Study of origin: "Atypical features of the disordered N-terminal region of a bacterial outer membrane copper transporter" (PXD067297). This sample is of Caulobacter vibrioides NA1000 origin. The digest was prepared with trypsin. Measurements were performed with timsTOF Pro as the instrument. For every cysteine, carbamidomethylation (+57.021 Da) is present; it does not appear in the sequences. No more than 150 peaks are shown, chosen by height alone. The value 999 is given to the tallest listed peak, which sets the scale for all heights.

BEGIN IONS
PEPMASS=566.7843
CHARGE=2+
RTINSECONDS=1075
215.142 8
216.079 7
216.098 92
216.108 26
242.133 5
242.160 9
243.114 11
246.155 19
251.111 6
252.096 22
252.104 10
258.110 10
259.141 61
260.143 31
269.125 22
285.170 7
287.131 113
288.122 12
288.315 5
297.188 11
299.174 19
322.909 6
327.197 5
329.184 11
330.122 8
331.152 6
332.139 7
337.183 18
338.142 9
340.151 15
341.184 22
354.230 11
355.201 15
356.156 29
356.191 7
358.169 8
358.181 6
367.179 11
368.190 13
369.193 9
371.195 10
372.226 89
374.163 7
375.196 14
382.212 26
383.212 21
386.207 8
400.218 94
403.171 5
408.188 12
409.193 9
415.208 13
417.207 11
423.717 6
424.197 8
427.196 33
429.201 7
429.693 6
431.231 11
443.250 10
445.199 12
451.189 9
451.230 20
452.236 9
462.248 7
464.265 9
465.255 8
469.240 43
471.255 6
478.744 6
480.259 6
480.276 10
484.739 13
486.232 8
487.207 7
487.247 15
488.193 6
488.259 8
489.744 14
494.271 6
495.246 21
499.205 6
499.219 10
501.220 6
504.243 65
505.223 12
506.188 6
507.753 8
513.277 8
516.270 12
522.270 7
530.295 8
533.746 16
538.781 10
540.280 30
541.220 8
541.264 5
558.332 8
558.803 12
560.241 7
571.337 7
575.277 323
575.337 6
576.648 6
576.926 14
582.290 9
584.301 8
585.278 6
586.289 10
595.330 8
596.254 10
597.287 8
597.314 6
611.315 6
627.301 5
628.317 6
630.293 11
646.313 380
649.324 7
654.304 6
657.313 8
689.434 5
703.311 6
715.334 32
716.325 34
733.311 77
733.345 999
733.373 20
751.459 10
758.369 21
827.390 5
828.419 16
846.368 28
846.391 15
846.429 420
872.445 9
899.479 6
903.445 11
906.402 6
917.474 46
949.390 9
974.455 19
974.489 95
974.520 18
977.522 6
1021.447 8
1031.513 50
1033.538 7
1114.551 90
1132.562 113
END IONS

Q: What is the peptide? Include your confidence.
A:
1) TGGALSAAEEAR (99%)

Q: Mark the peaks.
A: 216.098: b3, 246.155: y2, 259.141: a4, 269.125: b4-H2O, 287.131: b4, 358.169: y3-NH3, 367.179: y7²⁺, 372.226: a5, 375.196: y3, 382.212: b5-H2O, 400.218: b5, 415.208: y8-NH3²⁺, 423.717: y8²⁺, 469.240: b6-H2O, 478.744: y10-H2O²⁺, 486.232: y4-H2O, 487.207: y4-NH3, 487.247: b6, 504.243: y4, 507.753: y11-NH3²⁺, 540.280: b7-H2O, 575.277: y5, 611.315: b8-H2O, 646.313: y6, 715.334: y7-H2O, 716.325: y7-NH3, 733.345: y7, 758.369: b9, 828.419: y8-H2O, 846.429: y8, 917.474: y9, 974.489: y10, 1031.513: y11, 1132.562: precursor

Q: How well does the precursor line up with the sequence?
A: The calculated value is m/z 566.7833, and the resulting error is +1.8 ppm.

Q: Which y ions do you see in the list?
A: y2, y3, y4, y5, y6, y7, y8, y9, y10 and y11.

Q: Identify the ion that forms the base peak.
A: For m/z 733.345, the assignment is y7: the last 7 residues (SAAEEAR), charge 1+.

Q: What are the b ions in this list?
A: b3, b4, b5, b6 and b9.